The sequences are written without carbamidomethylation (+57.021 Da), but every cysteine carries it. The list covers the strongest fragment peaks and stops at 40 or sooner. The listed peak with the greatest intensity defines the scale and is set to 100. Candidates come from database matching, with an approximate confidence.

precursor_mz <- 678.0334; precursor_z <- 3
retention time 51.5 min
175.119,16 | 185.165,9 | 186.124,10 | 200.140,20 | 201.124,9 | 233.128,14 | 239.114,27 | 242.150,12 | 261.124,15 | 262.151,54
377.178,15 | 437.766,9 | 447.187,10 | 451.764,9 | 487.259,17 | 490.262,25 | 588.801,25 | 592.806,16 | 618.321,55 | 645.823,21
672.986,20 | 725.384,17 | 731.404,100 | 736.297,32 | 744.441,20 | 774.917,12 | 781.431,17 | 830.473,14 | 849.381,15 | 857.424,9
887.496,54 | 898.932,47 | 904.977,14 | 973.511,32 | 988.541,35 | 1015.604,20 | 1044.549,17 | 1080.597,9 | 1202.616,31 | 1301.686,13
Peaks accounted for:
ion	m/z
y6	731.404
y5	618.321
y2	262.151
y8	887.496
y9	988.541
b8	973.511
b11	1202.616
y4	490.262
b6	744.441
b9	1044.549
b8(2+)	487.259
y1	175.119
b11-H2O(2+)	592.806
y3	377.178
y7	830.473
b12	1301.686
internal IQ	242.150
a2	185.165
Candidates:
* VLRDFINDATGVIQIDSR: almost certain, 99%
Molecular formula: C88H146N26O29 | Calculated mass: 2031.0749 Da | Error: +1.7 ppm | Matched intensity: 58% | Bond coverage: 11 of 17 | Organism: Cupriavidus necator | Observed mass: 2031.078 Da

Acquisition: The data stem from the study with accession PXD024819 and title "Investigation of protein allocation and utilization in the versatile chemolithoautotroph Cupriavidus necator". This one is from Cupriavidus necator H16. The study asks how the chemolithoautotroph Cupriavidus necator H16 allocates its proteome across growth conditions. Cells were grown in chemostats limited by fructose, formate, succinate or ammonium, with the dilution (growth) rate raised stepwise from 0.05 to 0.25 per hour. Steady-state proteomes were quantified label-free and used to constrain a resource balance analysis model. Recorded for this sample: strain: H16 (DSM 428); genome: GCA_000009285.2; material: whole cells; setting: chemostat steady state; medium: minimal medium, ammonium limitation (fructose carbon source); dilution rate: 0.25 per hour. The digest was prepared with trypsin. Run on Q Exactive HF, fragmented with HCD.